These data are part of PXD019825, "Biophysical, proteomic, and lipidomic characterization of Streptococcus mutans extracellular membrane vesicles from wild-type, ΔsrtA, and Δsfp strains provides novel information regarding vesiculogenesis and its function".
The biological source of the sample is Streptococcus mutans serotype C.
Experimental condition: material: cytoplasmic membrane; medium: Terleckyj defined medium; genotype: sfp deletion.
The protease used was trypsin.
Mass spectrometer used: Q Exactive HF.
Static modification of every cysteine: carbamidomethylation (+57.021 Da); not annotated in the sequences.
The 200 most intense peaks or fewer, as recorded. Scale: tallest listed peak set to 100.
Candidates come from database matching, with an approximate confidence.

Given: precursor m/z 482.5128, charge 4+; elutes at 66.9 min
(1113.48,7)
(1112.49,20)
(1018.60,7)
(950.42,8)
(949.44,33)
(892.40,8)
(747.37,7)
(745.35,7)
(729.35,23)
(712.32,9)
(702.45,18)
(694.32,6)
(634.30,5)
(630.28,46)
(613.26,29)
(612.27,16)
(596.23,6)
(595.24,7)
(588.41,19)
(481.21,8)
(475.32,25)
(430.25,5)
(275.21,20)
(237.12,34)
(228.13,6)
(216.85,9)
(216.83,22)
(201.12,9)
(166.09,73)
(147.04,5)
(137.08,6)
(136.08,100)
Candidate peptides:
- YGFGRDTLSDINLSIKK (0.90)
PTMs: none; Elemental formula: C86H139N23O27; Calculated monoisotopic mass: 1926.0211 Da; Bonds covered: 5 of 16; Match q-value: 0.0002; Protein: Peptide cleavage/export ABC transporter (IGS65_006450, A0AAX1K0V4); Residues: 537-553; Observed mass: 1926.022 Da; Residues the ladder does not order: Y1-D10, S14-I15
Marked peaks:
275.21 y2+ +KK
475.32 y4+ +SI
588.41 y5+ +L
702.45 y6+ +N
1112.49 b10+
136.08 Imm-Y
137.08 Imm-Y isotope